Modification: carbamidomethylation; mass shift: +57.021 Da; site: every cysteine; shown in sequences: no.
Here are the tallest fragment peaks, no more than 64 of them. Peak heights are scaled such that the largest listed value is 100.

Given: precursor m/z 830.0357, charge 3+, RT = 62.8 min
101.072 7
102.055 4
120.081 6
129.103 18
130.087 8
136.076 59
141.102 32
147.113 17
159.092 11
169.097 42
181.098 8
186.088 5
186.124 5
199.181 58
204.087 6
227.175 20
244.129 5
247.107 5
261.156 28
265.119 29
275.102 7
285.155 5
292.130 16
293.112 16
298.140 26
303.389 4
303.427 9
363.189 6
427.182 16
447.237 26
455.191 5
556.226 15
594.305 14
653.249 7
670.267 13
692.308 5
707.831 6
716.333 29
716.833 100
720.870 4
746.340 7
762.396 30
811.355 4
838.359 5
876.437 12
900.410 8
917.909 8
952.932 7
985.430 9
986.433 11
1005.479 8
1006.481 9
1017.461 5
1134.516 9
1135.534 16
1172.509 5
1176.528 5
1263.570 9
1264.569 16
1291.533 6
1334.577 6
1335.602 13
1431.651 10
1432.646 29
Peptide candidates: {"EYYQANVESLDFEHAAEESEK": "90%"}
Chemical formula: C108H154N26O42
Calculated mass: 2487.0714 Da
Error: +5.6 ppm
Bond coverage: 9 of 20
Residues the ladder does not order: E1-Y2, Y3-Q4, A5-E8, S9-L10, F12-E13, H14-A15, A16-E18, S19-E20
Fragment matches: y(1) (147.113) | y(3) (363.189) | y(6) (692.308) | y(8) (900.410) | y(10) (1176.528) | y(11) (1291.533) | y(13)++ (746.340) | y(17)++ (952.932) | b(2) (293.112) | y(1)-H2O (129.103) | y(1)-NH3 (130.087) | b(2)-H2O (275.102) | a(1) (102.055) | a(2) (265.119) | ANV internal (285.155) | YYQ internal (455.191) | immonium Q (101.072) | immonium F (120.081) | immonium Y (136.076)

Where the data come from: Organisms in this study: Homo sapiens and Mus musculus. The peptides come from proteins digested with trypsin. How were the ions fragmented? By HCD.